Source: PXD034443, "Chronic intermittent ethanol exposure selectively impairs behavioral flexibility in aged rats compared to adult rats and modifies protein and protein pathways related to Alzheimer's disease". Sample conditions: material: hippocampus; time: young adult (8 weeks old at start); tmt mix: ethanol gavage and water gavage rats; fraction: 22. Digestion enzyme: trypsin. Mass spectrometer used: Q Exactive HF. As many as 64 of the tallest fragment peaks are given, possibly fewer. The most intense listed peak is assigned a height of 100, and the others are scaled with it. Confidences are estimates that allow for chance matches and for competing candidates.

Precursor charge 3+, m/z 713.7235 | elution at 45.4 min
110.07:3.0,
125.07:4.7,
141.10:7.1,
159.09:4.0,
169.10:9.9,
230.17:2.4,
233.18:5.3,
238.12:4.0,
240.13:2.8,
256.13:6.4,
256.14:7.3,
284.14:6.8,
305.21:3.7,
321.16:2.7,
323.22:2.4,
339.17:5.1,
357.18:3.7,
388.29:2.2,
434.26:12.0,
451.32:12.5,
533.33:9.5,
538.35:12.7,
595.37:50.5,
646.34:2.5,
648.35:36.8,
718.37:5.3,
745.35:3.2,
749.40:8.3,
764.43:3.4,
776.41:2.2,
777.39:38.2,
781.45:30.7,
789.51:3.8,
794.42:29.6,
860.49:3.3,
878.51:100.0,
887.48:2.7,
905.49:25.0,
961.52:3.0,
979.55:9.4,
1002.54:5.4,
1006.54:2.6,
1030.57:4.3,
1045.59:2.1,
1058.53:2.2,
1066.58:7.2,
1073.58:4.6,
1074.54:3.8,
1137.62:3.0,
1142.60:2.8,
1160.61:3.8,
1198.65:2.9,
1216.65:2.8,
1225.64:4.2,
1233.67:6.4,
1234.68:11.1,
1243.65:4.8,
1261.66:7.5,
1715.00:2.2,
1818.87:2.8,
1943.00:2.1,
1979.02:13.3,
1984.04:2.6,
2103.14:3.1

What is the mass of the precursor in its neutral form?
2138.149 Da, calculated as (m/z − 1.00728) × 3.

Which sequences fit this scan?
EVDEK[TMTpro]PASTPWGSK[TMTpro]
Conf.: high, 99%
Alternative assignments: nothing close

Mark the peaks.
141.10 is internal PA-CO; 159.09 is Imm-W; 169.10 is internal PA; 238.12 is internal PAS-H2O; 256.13 is internal PAS; 256.14 is internal PW-CO; 284.14 is internal PW; 305.21 is intact tag; 357.18 is internal PAST; 451.32 is y1; 538.35 is y2; 595.37 is y3; 764.43 is y4-NH3; 781.45 is y4; 860.49 is y5-H2O; 878.51 is y5; 887.48 is b5-H2O; 905.49 is b5; 979.55 is y6; 1002.54 is b6; 1045.59 is a7; 1066.58 is y7; 1073.58 is b7; 1137.62 is y8; 1142.60 is b8-H2O; 1160.61 is b8; 1233.67 is a9; 1234.68 is y9; 1243.65 is b9-H2O; 1261.66 is b9

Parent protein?
Actin-related protein 2/3 complex subunit 1A (Arpc1a, Q99PD4), residues 175 to 188.

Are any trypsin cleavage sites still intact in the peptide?
Zero missed sites.

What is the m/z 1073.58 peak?
m/z 1073.58 represents b7, namely the first 7 residues (EVDEKPA), charge 1+.

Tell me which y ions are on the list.
y1, y2, y3, y4, y5, y6, y7, y8 and y9.